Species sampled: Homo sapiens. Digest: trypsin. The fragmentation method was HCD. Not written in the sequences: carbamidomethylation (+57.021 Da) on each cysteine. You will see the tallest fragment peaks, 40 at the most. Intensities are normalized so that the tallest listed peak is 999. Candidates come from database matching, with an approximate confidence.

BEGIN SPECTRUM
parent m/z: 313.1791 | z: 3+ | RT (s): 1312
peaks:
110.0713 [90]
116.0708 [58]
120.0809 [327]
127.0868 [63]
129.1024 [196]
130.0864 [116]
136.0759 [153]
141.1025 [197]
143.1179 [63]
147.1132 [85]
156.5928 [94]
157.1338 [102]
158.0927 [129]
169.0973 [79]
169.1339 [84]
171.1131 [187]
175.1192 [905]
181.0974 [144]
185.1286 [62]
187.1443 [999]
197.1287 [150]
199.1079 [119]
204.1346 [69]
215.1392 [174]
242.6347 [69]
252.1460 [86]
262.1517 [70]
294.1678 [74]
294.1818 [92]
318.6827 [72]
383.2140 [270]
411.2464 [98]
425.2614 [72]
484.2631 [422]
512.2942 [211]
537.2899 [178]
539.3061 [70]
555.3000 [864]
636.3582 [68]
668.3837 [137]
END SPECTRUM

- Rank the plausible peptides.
  * APTLATAHR (prob. 0.99)

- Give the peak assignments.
  imm. H = 110.0713 | a2 = 141.1025 | y2++ = 156.5928 | int. LA-CO = 157.1338 | y1-NH3 = 158.0927 | b2 = 169.0973 | int. PT-CO = 171.1131 | y1 = 175.1192 | int. PT-H2O = 181.0974 | int. LA = 185.1286 | int. TL-CO = 187.1443 | int. TL-H2O = 197.1287 | int. PT = 199.1079 | int. TL = 215.1392 | y4++ = 242.6347 | y2-H2O = 294.1678 | y3 = 383.2140 | y4 = 484.2631 | y5-H2O = 537.2899 | y5 = 555.3000 | y6 = 668.3837

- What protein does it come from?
  Large neutral amino acids transporter small subunit 4 (SLC43A2, Q8N370), residues 2 to 10.